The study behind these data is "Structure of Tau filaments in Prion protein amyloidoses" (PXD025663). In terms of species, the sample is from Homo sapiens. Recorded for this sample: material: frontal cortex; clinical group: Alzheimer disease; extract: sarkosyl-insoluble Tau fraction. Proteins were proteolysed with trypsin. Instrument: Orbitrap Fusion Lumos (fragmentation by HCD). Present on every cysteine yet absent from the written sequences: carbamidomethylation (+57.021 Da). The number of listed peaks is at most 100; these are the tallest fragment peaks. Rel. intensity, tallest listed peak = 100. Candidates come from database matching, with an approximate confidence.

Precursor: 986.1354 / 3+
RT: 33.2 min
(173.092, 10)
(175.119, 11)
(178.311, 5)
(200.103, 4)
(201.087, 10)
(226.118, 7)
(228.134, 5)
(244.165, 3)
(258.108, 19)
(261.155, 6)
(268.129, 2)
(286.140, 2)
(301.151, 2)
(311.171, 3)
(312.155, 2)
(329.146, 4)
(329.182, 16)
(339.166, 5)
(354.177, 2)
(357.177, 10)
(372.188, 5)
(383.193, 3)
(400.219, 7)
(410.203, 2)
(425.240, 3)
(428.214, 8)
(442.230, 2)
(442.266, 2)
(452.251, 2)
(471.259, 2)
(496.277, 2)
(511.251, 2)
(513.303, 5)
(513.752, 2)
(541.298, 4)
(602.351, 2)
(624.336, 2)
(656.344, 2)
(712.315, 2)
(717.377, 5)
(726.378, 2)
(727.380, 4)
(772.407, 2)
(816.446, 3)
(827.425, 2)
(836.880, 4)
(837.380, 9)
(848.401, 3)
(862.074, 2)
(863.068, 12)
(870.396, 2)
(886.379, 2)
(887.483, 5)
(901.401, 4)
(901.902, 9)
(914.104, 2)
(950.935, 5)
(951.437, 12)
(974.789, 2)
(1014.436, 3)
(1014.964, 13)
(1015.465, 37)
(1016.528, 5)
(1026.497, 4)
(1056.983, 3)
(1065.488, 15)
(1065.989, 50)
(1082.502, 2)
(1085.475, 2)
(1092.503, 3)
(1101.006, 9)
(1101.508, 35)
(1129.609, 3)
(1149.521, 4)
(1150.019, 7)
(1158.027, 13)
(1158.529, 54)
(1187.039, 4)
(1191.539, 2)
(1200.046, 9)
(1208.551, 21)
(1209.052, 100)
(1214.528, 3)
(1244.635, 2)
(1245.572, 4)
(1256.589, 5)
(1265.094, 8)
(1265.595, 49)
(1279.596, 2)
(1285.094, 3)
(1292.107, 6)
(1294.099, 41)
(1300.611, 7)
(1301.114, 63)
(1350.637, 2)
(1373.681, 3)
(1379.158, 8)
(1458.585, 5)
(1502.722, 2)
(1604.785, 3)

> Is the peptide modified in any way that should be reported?
No.

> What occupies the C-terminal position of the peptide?
R (arginine).

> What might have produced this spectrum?
AEGVALTNATGAVESTSQAGDRGSVSSYDR - high, 99%

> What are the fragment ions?
173.092 -> a2; 175.119 -> y1; 201.087 -> b2; 228.134 -> GVA internal; 258.108 -> b3; 268.129 -> EGV-H2O internal; 286.140 -> EGV internal; 301.151 -> ATGA internal; 329.182 -> a4; 339.166 -> b4-H2O; 357.177 -> b4; 400.219 -> a5; 410.203 -> b5-H2O; 428.214 -> b5; 513.303 -> a6; 513.752 -> y9++; 541.298 -> b6; 624.336 -> b7-H2O; 827.425 -> b9; 836.880 -> y16++; 870.396 -> y8; 901.401 -> y17++; 950.935 -> y18++; 951.437 -> y18++ isotope; 1014.964 -> y20++; 1026.497 -> y9; 1056.983 -> y21-NH3++; 1065.488 -> y21++; 1092.503 -> y22-NH3++; 1101.006 -> y22++; 1149.521 -> y23-NH3++; 1150.019 -> y23-NH3++ isotope; 1158.027 -> y23++; 1200.046 -> y24-NH3++; 1208.551 -> y24++; 1256.589 -> y25-NH3++; 1265.094 -> y25++; 1292.107 -> y26-NH3++; 1300.611 -> y26++

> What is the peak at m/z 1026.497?
m/z 1026.497 is identified as y9, representing the last 9 residues (RGSVSSYDR), charge 1+.

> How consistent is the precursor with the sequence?
+1.3 ppm, based on a calculated m/z of 986.1341.

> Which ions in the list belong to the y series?
y1, y8, y9, y16, y17, y18, y20, y21, y22, y23, y24, y25 and y26.